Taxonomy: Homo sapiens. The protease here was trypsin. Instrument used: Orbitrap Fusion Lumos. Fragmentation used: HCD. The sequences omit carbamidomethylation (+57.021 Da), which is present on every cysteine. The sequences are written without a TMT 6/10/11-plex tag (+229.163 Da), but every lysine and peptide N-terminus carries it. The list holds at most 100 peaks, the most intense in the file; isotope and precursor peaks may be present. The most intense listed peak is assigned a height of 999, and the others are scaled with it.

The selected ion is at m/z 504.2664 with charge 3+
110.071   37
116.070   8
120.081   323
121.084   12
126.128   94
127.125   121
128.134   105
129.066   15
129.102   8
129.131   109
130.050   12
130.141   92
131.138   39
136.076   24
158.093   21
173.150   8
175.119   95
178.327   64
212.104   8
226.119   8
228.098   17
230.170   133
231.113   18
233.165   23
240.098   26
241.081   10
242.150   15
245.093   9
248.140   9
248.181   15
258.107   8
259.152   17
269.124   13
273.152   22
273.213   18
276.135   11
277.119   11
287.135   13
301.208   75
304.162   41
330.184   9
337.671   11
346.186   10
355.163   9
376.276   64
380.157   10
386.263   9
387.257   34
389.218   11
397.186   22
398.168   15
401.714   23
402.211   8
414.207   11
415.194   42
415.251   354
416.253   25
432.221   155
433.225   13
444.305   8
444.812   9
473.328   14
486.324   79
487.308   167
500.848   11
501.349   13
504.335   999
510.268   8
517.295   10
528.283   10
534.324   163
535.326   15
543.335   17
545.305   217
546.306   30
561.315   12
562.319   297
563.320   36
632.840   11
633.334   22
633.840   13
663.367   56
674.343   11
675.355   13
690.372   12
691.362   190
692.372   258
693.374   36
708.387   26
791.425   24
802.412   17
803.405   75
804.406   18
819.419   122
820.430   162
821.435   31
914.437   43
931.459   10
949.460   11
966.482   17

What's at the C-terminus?
Arginine [R].

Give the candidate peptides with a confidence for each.
1. ANFEQFLQER (prob. 0.99)

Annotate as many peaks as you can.
175.119 = y1+ +R, 304.162 = y2+ +E, 432.221 = y3+ +Q, 545.305 = y4+ +L, 692.372 = y5+ +F, 820.430 = y6+ +Q, 301.208 = b1+ +A, 415.251 = b2+ +N, 562.319 = b3+ +F, 691.362 = b4+ +E, 819.419 = b5+ +Q, 966.482 = b6+ +F, 158.093 = y1-NH3+, 287.135 = y2-NH3+, 414.207 = y3-H2O+, 415.194 = y3-NH3+, 528.283 = y4-NH3+, 803.405 = y6-NH3+, 401.714 = y6-H2O++, 402.211 = y6-NH3++, 931.459 = y7-H2O+, 273.213 = a1+, 387.257 = a2+, 534.324 = a3+, 663.367 = a4+, 791.425 = a5+, 240.098 = EQ-H2O internal, 242.150 = LQ internal, 248.140 = QF-CO internal, 258.107 = EQ internal, 276.135 = QF internal, 277.119 = FE internal, 389.218 = QFL internal, 120.081 = imm. F, 230.170 = cleaved tag, 126.128 = tag reporter, 127.125 = tag reporter, 128.134 = tag reporter, 129.131 = tag reporter, 130.141 = tag reporter, 131.138 = tag reporter, 121.084 = imm. F isotope, 416.253 = b2+ isotope, 433.225 = y3+ isotope, 535.326 = a3+ isotope, 546.306 = y4+ isotope, 563.320 = b3+ isotope, 693.374 = y5+ isotope, 804.406 = y6-NH3+ isotope, 821.435 = y6+ isotope

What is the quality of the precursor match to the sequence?
The computed m/z is 504.2666; the error is therefore -0.3 ppm.

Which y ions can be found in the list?
y1, y2, y3, y4, y5 and y6.

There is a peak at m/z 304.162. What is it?
At m/z 304.162: y2+, corresponding to the last 2 residues (ER), charge 1+.